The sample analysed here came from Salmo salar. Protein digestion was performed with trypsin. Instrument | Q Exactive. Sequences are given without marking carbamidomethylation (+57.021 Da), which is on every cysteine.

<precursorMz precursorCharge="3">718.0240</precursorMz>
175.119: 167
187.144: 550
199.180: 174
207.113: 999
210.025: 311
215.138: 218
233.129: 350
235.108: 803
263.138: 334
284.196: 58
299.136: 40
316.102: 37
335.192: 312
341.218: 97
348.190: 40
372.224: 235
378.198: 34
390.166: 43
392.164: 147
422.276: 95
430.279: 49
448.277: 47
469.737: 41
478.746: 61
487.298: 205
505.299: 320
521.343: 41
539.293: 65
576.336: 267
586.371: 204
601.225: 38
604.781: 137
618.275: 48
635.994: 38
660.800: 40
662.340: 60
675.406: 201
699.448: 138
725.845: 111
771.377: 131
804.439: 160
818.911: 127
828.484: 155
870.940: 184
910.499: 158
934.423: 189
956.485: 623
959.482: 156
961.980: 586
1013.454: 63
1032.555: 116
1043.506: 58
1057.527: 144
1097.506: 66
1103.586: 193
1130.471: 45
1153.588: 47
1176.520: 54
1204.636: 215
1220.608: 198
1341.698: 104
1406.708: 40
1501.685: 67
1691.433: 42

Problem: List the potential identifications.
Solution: YALSQM(ox)THTADLEVAGLSTK
Match probability: 0.99

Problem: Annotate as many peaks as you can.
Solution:
207.113,a2
235.108,b2
505.299,y5
335.192,y3
576.336,y6
1204.636,y12
675.406,y7
1103.586,y11
804.439,y8
959.482,y18^2+
1032.555,y10
1341.698,y13
341.218,int VAGL
662.340,y13-H2O^2+
618.275,b11^2+
448.277,y4
348.190,b3

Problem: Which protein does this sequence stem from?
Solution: Apolipoprotein B-100 (LOC106571178, A0A1S3M854), residues 1841 to 1860.